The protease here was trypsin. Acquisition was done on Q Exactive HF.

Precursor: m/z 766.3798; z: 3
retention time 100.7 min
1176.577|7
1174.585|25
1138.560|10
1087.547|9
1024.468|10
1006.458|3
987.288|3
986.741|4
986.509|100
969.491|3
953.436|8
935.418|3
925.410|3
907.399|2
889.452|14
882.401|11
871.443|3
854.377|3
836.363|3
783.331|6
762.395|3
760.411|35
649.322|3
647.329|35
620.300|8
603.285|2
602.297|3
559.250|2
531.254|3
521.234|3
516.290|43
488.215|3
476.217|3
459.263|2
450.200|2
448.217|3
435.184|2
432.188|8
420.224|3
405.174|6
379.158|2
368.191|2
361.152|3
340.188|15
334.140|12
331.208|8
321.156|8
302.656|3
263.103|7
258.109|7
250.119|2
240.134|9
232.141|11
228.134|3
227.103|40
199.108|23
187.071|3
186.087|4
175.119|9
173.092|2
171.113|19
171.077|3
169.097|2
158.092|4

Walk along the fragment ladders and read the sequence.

Given a precursor m/z of 766.3798 and a charge of 3+, the neutral mass equals 2296.118 Da.

We read the y series from the C-terminus, starting from water plus a proton (19.018):
y1 175.119: +156.101 = R
y2 232.141: +57.022 = G
y3 331.208: +99.067 = V
y4 459.263: +128.055 = Q
y5 516.290: +57.027 = G
y6 647.329: +131.039 = M
y7 760.411: +113.082 = L/I
y8 889.452: +129.041 = E
y9 986.509: +97.057 = P
y10 1087.547: +101.038 = T
y11 1174.585: +87.038 = S
From the end of the y ladder to the whole peptide (MH+): 1122.54 = an unresolved gap

b-ion ladder, read starting at the N-terminus, from a single proton (1.007):
b2 171.113: +170.106 = tentatively A + V, or G + L/I, order unknown
b3 228.134: +57.021 = G
b5 448.217: +220.083 = tentatively G + Y, order unknown
b7 620.300: +172.083 = tentatively A + T, order unknown
b9 882.401: +262.101 = tentatively D + F, order unknown
b10 953.436: +71.035 = A
b11 1024.468: +71.032 = A

Given the precursor mass, the b ion at 1024.468 and the y ion at 1174.585 break bonds that are 99.08 apart: V

That gives <170.106>G<220.083><172.083><262.101>AAVSTPELMGQVGR; these steps do not settle the rest. Each L may be isoleucine.

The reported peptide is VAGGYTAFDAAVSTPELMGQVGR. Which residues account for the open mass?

The gap of 170.106 is VA, calculated 170.106.
The gap of 220.083 is GY, calculated 220.085.
The gap of 172.083 is TA, calculated 172.085.
The gap of 262.101 is FD, calculated 262.095.
The peptide's calculated mass is 2296.116 Da.

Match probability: 99%
Fragment matches:
- y9, 986.509
- y5, 516.290
- PE internal, 227.103
- y6, 647.329
- y7, 760.411
- y11, 1174.585
- TP internal, 199.108
- b2, 171.113
- PEL internal, 340.188
- y8, 889.452
- AFD internal, 334.140
- y2, 232.141
- b9, 882.401
- b11, 1024.468
- y10, 1087.547
- y1, 175.119
- b7, 620.300
- y3, 331.208
- b10, 953.436
- FD internal, 263.103
- DAA internal, 258.109
- AFDA internal, 405.174
- GQ internal, 186.087
- y1-NH3, 158.092
- b11-H2O, 1006.458
- DA internal, 187.071
- b10-H2O, 935.418
- b5, 448.217
- y9-NH3, 969.491
- b3, 228.134
- b6-H2O, 531.254
- a5, 420.224
- y8-H2O, 871.443
- b7-H2O, 602.297
- TAFD internal, 435.184
- y4, 459.263
- GGYT internal, 379.158
- TA internal, 173.092